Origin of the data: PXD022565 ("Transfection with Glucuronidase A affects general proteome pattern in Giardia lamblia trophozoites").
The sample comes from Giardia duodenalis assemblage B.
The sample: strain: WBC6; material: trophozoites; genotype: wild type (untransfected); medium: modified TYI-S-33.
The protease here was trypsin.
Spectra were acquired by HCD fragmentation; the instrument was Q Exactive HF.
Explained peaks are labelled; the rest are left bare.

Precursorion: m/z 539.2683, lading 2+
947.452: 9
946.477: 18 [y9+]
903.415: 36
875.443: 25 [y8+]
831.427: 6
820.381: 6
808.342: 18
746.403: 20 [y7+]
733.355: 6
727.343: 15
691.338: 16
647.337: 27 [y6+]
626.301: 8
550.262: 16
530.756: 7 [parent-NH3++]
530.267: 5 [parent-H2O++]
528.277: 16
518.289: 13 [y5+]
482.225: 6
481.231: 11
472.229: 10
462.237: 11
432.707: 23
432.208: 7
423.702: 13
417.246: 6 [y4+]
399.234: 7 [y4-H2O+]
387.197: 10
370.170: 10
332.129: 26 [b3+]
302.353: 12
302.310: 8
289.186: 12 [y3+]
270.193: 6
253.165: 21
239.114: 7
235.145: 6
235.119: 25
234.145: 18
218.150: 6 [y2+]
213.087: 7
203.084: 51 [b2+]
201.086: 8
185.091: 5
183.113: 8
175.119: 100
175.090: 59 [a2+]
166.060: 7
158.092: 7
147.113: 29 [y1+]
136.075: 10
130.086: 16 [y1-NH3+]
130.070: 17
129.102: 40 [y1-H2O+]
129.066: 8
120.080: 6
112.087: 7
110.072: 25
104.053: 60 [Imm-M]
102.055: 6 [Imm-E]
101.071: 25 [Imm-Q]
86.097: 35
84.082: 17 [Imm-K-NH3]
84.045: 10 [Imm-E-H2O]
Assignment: MAEVETQAAK
Chance of being right: 99%
Modifications: none
Chemical formula: C44H76N12O17S
Theoretical neutral mass: 1076.5172 Da
Share of listed intensity explained: 45%
From protein: Uncharacterized protein (QR46_0849, A0A132NYI2)
Taxon: Giardia duodenalis
Precursor neutral mass: 1076.522 Da
Order not shown by the fragments: none